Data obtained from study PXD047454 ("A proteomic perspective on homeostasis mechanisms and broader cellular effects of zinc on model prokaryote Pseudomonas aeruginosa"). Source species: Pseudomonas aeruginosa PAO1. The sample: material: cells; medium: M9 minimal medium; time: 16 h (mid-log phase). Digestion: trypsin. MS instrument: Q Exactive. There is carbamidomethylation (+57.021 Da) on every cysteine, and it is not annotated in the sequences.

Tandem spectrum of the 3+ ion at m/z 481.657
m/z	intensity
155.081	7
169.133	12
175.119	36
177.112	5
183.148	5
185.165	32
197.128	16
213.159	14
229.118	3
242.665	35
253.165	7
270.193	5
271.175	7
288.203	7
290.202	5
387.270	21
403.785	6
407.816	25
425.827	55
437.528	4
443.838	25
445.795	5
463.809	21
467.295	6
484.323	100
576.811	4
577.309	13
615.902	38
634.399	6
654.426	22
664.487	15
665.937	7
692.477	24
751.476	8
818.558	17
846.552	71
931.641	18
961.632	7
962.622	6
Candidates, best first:
1. LVIRPLPGLPVIR [99%]
PTMs: none
Chemical formula: C69H123N19O14
Matched intensity: 69%
Bond coverage: 9 of 12
Protein: Succinate dehydrogenase iron-sulfur subunit (sdhB, Q9I3D4)
Residues: 87-99
Assigned peaks: 155.081 int(PG) | 169.133 int(PV-CO) | 175.119 y1 | 185.165 a2 | 197.128 int(PV) | 213.159 b2 | 242.665 y4²⁺ | 270.193 y2-H2O | 271.175 y2-NH3 | 288.203 y2 | 290.202 b5²⁺ | 387.270 y3 | 467.295 y4-NH3 | 484.323 y4 | 615.902 y11²⁺ | 654.426 y6 | 664.487 a6 | 692.477 b6 | 751.476 y7 | 818.558 a8 | 846.552 b8